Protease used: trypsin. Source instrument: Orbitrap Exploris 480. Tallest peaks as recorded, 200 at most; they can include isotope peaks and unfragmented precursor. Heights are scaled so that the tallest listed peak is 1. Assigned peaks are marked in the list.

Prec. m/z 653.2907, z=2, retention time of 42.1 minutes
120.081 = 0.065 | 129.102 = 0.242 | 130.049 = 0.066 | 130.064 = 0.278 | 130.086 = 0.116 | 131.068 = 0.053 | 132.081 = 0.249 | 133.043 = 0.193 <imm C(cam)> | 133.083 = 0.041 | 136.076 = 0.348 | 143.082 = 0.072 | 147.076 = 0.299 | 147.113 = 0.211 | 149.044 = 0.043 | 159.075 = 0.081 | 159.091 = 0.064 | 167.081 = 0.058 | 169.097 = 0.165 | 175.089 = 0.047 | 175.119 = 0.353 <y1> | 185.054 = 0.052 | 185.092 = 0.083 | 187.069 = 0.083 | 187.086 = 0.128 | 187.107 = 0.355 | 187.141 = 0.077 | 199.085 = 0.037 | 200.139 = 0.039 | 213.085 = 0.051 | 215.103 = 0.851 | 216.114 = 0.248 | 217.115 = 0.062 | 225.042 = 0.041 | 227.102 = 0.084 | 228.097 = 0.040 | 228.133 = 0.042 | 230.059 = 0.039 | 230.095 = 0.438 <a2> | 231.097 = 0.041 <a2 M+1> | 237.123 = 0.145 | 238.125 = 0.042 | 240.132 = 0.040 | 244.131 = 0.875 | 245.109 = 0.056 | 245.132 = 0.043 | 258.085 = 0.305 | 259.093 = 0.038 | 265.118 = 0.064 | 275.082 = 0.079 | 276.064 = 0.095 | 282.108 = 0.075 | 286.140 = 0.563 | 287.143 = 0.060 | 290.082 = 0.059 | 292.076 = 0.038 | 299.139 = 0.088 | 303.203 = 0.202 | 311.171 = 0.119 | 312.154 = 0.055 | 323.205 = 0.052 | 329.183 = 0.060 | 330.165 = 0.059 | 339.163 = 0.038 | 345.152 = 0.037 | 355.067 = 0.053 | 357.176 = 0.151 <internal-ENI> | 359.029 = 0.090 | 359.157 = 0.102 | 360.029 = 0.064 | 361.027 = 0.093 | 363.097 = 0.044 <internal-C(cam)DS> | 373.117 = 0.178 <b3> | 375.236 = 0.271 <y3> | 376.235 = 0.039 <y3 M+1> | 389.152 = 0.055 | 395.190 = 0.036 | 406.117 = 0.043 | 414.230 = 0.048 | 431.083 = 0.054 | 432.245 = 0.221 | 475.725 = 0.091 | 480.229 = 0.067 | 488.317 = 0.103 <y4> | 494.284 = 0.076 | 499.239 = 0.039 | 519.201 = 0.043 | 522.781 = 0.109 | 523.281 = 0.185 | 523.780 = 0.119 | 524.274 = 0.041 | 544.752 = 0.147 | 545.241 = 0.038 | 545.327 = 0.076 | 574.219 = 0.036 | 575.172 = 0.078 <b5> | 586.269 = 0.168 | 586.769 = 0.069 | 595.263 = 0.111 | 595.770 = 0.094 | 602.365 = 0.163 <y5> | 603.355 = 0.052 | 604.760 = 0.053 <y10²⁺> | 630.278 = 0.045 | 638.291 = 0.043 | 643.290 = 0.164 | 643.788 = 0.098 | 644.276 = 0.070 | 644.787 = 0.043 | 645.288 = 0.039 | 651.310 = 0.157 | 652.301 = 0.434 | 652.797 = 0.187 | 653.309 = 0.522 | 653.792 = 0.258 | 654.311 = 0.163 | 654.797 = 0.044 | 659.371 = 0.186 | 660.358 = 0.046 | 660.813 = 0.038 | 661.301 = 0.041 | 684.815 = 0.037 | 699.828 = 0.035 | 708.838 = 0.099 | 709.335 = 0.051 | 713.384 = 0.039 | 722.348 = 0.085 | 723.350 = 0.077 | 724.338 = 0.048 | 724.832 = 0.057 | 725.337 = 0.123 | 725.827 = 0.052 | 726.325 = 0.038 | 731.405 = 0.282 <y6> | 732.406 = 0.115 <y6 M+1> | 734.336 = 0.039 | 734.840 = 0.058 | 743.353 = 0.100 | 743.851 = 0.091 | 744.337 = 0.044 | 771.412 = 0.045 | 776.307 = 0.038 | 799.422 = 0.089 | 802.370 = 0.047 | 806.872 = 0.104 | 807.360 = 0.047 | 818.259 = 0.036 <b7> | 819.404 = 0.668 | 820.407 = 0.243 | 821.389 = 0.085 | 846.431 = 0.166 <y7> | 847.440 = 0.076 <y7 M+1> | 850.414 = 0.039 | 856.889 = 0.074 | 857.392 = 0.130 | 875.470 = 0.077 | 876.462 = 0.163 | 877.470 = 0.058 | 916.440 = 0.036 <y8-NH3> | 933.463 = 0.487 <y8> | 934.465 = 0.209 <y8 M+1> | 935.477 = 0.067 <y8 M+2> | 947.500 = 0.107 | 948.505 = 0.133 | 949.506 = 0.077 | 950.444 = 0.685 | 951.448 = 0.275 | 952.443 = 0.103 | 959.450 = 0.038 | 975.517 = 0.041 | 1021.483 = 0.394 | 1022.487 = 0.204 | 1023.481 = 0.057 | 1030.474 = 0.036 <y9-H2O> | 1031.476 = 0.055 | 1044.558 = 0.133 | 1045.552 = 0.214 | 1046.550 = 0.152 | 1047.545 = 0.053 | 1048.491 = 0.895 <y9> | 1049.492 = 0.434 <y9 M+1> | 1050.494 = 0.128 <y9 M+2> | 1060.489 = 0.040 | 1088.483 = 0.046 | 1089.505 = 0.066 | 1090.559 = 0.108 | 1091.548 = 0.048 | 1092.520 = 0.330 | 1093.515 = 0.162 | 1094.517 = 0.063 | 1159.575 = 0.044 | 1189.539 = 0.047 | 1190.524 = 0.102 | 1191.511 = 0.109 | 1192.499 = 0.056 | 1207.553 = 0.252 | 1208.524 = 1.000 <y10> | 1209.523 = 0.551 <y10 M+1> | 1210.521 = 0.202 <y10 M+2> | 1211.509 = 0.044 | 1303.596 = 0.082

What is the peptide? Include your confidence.
PC(cam)DSDENISIR
Confidence in the match: high, 99%

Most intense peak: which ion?
The ion y10 accounts for m/z 1208.524: the last 10 residues (CDSDENISIR), charge 1+.